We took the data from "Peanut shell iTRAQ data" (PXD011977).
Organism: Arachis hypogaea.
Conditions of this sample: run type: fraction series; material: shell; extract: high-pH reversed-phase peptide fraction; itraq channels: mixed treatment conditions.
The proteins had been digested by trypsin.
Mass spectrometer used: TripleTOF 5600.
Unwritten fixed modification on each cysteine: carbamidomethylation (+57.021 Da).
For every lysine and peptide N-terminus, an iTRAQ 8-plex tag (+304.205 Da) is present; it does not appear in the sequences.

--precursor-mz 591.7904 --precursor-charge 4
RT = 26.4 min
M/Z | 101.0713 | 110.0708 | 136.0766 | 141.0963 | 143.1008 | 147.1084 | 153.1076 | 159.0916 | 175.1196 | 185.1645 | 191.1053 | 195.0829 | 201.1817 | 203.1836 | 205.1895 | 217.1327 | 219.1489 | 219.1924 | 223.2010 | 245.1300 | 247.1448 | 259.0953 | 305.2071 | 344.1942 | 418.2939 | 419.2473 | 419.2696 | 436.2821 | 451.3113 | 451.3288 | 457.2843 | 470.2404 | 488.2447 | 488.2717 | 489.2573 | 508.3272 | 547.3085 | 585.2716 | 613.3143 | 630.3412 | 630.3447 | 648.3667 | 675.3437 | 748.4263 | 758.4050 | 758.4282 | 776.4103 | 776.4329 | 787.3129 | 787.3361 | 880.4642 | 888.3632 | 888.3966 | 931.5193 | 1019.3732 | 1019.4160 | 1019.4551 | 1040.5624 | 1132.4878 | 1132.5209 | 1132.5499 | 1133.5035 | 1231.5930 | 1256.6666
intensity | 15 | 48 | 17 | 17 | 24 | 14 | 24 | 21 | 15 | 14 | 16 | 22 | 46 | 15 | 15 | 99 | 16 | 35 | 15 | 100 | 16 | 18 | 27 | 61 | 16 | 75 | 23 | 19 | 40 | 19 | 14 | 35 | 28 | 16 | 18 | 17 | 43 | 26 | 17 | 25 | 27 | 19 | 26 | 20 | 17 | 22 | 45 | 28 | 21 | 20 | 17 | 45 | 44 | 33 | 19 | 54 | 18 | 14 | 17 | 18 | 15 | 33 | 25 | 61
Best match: NQTQIPFVIMTSDDTHGR
Confidence in the match: 99%
Close rivals: none in contention
Modified residues: only the fixed ones | Molecular formula: C94[13C]7H162N29[15N]O33S | Calculated mass: 2363.1846 Da | Precursor error: -22.0 ppm | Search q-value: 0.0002 | Observed mass: 2363.132 Da | Order not fixed by the main ion series: I5-F7, S12-D13, T15-G17
What each peak is: 419.2473 is b1 | 344.1942 is int(PFV) | 1019.4160 is y9 | 110.0708 is imm. H | 776.4103 is b4 | 888.3966 is y8 | 547.3085 is b2 | 470.2404 is y4 | 630.3447 is b3-H2O | 585.2716 is y5 | 1231.5930 is y11 | 787.3361 is y7 | 748.4263 is a4 | 648.3667 is b3 | 1132.5209 is y10 | 758.4050 is b4-H2O | 175.1196 is y1 | 101.0713 is imm. Q | 457.2843 is int(IPFV)